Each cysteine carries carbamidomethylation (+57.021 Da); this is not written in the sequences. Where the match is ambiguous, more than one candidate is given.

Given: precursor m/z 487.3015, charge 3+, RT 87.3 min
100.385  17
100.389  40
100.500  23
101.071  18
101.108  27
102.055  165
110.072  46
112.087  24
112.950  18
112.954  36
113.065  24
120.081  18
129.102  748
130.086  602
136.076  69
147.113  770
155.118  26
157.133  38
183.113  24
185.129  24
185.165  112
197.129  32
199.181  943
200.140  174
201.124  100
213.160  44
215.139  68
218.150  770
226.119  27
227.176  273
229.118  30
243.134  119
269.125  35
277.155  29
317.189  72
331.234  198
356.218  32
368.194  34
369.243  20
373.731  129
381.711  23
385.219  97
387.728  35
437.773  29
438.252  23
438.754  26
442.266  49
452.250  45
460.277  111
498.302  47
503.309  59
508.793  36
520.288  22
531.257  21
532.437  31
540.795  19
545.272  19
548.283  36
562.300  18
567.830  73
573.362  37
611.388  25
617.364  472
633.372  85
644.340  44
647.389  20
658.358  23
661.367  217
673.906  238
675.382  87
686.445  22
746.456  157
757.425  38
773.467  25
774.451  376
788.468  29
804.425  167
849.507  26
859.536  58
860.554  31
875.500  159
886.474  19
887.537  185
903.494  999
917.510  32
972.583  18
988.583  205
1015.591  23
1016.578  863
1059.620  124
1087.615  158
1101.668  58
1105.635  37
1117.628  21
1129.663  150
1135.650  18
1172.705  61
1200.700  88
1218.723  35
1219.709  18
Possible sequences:
* ILVERYLIEIAK [very high, 99%]
Formula: C69H118N16O18 | Theoretical neutral mass: 1458.8810 Da | Intensity explained: 65% | Cleavages seen: 11 of 11 | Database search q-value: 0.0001 | Protein: IST1 homolog (Ist1, Q9CX00) | Protein positions: 160-171 | Species: Mus musculus | Measured neutral mass: 1458.883 Da | Order not shown by the fragments: none
Interpreted peaks: {"147.11": "y1", "218.15": "y2", "331.23": "y3", "460.28": "y4", "573.36": "y5", "686.45": "y6", "849.51": "y7", "503.31": "y8++", "567.83": "y9++", "617.36": "y10++", "673.91": "y11++", "227.18": "b2", "611.39": "b5", "774.45": "b6", "387.73": "b6++", "887.54": "b7", "1129.66": "b9", "129.10": "y1-H2O", "130.09": "y1-NH3", "200.14": "y2-H2O", "201.12": "y2-NH3", "442.27": "y4-H2O", "988.58": "y8-NH3", "1117.63": "y9-NH3", "757.43": "b6-NH3", "199.18": "a2", "746.46": "a6", "859.54": "a7", "1101.67": "a9", "157.13": "int(IA-CO)", "185.13": "int(IA)", "185.17": "int(LV-CO)", "213.16": "int(LV)", "215.14": "int(IE-CO)", "229.12": "int(VE)", "243.13": "int(IE)", "277.16": "int(YL)", "356.22": "int(LIE)", "385.22": "int(VER)", "498.30": "int(LVER)", "548.28": "int(VERY)", "562.30": "int(ERYL)", "101.11": "imm(K)", "102.06": "imm(E)", "112.09": "imm(R-NH3)", "136.08": "imm(Y)"}

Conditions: This sample is of Mus musculus origin. Recorded for this sample: fraction: SAX fraction pH 3. Digestion was done with trypsin. Fragmentation was carried out by HCD.